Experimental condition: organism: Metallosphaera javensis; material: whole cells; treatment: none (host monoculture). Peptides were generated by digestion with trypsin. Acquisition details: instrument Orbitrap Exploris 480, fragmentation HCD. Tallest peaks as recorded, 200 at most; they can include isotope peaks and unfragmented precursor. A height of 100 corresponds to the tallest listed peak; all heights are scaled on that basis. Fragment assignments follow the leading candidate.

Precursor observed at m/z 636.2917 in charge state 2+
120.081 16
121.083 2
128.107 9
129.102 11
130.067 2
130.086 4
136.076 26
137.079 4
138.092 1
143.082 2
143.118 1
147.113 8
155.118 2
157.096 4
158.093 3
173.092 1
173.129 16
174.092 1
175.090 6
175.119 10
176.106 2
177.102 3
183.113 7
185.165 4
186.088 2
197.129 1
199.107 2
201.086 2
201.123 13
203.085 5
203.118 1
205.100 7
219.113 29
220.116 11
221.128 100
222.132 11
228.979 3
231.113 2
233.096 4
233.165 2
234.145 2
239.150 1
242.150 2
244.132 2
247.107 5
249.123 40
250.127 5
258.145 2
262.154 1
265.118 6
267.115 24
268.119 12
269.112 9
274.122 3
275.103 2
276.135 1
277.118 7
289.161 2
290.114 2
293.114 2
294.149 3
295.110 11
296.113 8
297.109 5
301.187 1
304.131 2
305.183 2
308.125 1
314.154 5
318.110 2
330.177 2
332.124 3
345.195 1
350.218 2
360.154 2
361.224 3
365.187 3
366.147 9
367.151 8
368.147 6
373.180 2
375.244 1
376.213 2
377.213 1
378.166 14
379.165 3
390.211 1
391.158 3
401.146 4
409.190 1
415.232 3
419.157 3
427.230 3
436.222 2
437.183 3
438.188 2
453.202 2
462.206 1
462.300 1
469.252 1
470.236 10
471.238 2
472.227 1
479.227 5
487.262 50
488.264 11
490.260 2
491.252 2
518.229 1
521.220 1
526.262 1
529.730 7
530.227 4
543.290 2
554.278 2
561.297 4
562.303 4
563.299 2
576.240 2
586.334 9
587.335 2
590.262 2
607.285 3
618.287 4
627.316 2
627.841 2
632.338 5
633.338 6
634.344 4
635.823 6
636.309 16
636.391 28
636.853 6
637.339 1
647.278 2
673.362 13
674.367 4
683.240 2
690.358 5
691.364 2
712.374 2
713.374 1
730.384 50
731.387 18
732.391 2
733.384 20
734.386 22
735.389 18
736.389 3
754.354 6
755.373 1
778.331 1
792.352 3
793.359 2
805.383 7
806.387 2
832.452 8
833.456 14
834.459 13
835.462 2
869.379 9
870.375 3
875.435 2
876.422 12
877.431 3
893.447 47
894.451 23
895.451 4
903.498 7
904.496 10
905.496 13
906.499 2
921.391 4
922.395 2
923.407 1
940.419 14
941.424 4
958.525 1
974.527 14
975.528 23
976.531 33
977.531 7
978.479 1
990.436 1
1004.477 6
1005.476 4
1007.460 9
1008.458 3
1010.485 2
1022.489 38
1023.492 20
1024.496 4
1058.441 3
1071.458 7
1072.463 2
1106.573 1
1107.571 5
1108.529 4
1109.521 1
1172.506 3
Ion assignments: 120.081 = imm F, 121.083 = imm F isotope, 129.102 = y1-H2O, 130.086 = y1-NH3, 147.113 = y1, 173.129 = a2, 183.113 = b2-H2O, 201.123 = b2, 276.135 = y2-H2O, 277.118 = y2-NH3, 294.149 = y2, 301.187 = y3-CH4SO, 314.154 = b3-H2O, 365.187 = y3, 415.232 = y4-CH4SO, 462.206 = y4-NH3, 479.227 = y4, 518.229 = b5, 543.290 = y5-CH4SO, 590.262 = y5-NH3, 607.285 = y5, 647.278 = b6-H2O, 690.358 = y6-CH4SO, 691.364 = y6-CH4SO isotope, 754.354 = y6, 805.383 = y7-CH4SO, 806.387 = y7-CH4SO isotope, 869.379 = y7, 870.375 = y7 isotope, 876.422 = y8-CH4SO, 877.431 = y8-CH4SO isotope, 940.419 = y8, 941.424 = y8 isotope, 1007.460 = y9-CH4SO, 1008.458 = y9-CH4SO isotope, 1071.458 = y9, 1072.463 = y9 isotope, 1172.506 = y10
Sequence: VTMADFQNAM[Oxidation]K
P(correct): 90%
Chemical formula: C53H86N14O18S2; Calculated monoisotopic mass: 1270.5686 Da; Error: +0.2 ppm; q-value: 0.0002; Precursor neutral mass: 1270.569 Da; Residues whose order the peaks leave open: none